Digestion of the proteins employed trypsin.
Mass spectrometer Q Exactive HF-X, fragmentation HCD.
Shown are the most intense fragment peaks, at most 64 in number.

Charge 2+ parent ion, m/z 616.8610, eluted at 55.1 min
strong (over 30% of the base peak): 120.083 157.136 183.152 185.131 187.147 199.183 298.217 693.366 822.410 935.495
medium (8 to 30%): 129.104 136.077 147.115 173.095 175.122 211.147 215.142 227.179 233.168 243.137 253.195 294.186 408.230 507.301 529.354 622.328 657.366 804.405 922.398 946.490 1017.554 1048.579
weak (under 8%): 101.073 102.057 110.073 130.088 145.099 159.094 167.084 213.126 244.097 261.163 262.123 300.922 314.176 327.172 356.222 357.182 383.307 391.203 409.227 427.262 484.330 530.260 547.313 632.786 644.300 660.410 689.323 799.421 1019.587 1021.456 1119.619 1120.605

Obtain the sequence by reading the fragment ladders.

The precursor m/z of 616.8610 at charge 2+ translates to a neutral mass of 1231.707 Da.

Stepping through the y ions from the C-terminus, beginning from water plus a proton (19.018):
y1 147.115: +128.097 = K
y2 294.186: +147.071 = F
y3 408.230: +114.044 = N
y4 507.301: +99.071 = V
y5 622.328: +115.027 = D
y6 693.366: +71.038 = A
y7 822.410: +129.044 = E
y8 935.495: +113.085 = L/I
y9 1048.579: +113.084 = L/I
y10 1119.619: +71.040 = A
Mass difference, last y ion to MH+: 113.10 = L/I

For the b series, read from the N-terminus and start from a proton (1.007):
b2 185.131: +184.124 = tentatively A + L/I, order unknown
b3 298.217: +113.086 = L/I

The peptide matched here is LALLEADVNFK; its mass is calculated as 1231.681 Da. The masses do not tell L from I, so that choice is not read from the ladders.

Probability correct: 90%
Fragment matches: {"immonium E": 102.057, "immonium F": 120.083, "y1-18": 129.104, "y1-17": 130.088, "y1": 147.115, "a2": 157.136, "b2": 185.131, "internal-LL-28": 199.183, "internal-LE-28": 215.142, "internal-LL": 227.179, "internal-LE": 243.137, "internal-NF": 262.123, "y2": 294.186, "b3": 298.217, "internal-LEA": 314.176, "internal-LLE": 356.222, "y3-17": 391.203, "y3": 408.230, "internal-ALLE": 427.262, "y4": 507.301, "y5": 622.328, "y6": 693.366, "y7-18": 804.405, "y7": 822.410, "y8": 935.495, "y9": 1048.579, "y10": 1119.619}